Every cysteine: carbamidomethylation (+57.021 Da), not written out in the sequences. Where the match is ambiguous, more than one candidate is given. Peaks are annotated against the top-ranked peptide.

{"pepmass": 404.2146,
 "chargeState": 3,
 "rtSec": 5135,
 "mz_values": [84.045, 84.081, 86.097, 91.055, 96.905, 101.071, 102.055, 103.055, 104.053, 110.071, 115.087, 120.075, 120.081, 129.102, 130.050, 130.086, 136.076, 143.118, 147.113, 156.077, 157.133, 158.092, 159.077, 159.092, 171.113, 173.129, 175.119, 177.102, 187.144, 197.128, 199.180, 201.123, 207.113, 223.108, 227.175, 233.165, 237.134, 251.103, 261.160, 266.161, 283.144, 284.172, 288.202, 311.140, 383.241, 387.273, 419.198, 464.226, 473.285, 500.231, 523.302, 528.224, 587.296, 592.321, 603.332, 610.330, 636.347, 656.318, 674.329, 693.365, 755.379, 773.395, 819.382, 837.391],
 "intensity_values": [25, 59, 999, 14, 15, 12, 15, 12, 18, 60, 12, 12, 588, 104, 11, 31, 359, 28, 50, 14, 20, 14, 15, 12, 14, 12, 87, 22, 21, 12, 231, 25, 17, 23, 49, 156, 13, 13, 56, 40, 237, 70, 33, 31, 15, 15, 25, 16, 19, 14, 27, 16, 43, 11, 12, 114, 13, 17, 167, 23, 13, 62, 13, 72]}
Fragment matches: y1 +K = 147.113; y2 +H = 284.172; y3 +V = 383.241; y5 +GM[Oxidation] = 587.296; y6 +S = 674.329; y7 +Y = 837.391; y7 2+ = 419.198; b2 +IL = 227.175; y1-H2O = 129.102; y1-NH3 = 130.086; y2-H2O = 266.161; y5-CH4SO = 523.302; y6-CH4SO = 610.330; y6-H2O = 656.318; y7-CH4SO = 773.395; y7-H2O = 819.382; a2 = 199.180; internal YS-CO = 223.108; internal LF-CO = 233.165; internal VH = 237.134; internal YS = 251.103; internal LF = 261.160; internal FY-CO = 283.144; internal FY = 311.140; imm K-NH3 = 84.081; imm L/I = 86.097; imm M = 104.053; imm H = 110.071; imm F = 120.081; imm Y = 136.076
Candidate: ILFYSGM[Oxidation]VHK
Certainty: almost certain, 99%
Modified residues: oxidation on M7
Elemental formula: C57H87N13O14S
Explained intensity: 86%
Bond coverage: 7 of 9
Precursor neutral mass: 1209.622 Da

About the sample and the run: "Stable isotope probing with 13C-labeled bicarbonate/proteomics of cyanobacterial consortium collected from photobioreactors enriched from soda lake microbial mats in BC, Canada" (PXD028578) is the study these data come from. Recorded for this sample: organism: cyanobacterial consortium (Candidatus Phormidium alkaliphilum with heterotrophic bacteria); material: cell pellet; treatment: 13C-bicarbonate (2% 13C); setting: stirred photobioreactor, 16:8 h light:dark. The peptides result from digestion with trypsin. Spectra from Q Exactive, fragmentation method HCD.